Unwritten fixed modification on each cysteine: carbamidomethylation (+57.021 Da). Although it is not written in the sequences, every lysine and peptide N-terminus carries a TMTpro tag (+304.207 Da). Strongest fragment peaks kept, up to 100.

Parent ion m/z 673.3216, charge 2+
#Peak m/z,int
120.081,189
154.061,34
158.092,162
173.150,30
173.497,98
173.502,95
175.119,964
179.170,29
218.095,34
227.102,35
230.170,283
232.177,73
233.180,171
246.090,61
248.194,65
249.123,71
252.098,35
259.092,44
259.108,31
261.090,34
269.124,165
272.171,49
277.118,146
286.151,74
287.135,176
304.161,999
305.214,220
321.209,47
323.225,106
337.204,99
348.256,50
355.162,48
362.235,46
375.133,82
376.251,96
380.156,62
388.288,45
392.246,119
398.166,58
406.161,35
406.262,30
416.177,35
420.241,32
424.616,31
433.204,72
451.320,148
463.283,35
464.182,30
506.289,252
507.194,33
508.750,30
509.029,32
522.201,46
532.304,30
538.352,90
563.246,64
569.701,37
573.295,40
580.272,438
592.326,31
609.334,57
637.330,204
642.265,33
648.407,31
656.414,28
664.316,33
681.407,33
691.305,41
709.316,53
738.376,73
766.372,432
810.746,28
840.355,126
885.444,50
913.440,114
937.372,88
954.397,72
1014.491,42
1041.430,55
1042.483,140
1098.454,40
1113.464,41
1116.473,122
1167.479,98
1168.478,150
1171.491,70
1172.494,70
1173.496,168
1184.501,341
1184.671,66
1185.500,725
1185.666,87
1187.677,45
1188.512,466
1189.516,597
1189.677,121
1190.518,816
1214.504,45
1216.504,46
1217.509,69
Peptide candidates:
1. SNMEFEER, 99%
Mods: only the fixed ones | Molecular formula: C50[13C]7H89N13[15N]2O20S | Theoretical neutral mass: 1344.6305 Da | Intensity explained: 43% | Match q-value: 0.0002 | Protein: High mobility group protein 20A (Hmg20a, A0A8I6ATE6) | Position in protein: 245-252 | Precursor neutral mass: 1344.629 Da
Assigned peaks: 175.119: y1; 304.161: y2; 433.204: y3; 580.272: y4; 709.316: y5; 355.162: y5^2+; 840.355: y6; 954.397: y7; 392.246: b1; 506.289: b2; 637.330: b3; 766.372: b4; 913.440: b5; 1042.483: b6; 158.092: y1-NH3; 286.151: y2-H2O; 287.135: y2-NH3; 416.177: y3-NH3; 563.246: y4-NH3; 691.305: y5-H2O; 937.372: y7-NH3; 609.334: a3; 738.376: a4; 885.444: a5; 1014.491: a6; 664.316: parent-H2O^2+; 375.133: internal NME; 406.161: internal EFE; 522.201: internal NMEF; 120.081: immonium F; 305.214: intact tag

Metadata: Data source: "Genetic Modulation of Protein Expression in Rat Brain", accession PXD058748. The origin of the sample is Rattus norvegicus. Recorded for this sample: material: whole brain. The digestion used trypsin. Instrument and fragmentation method: Orbitrap Fusion, HCD.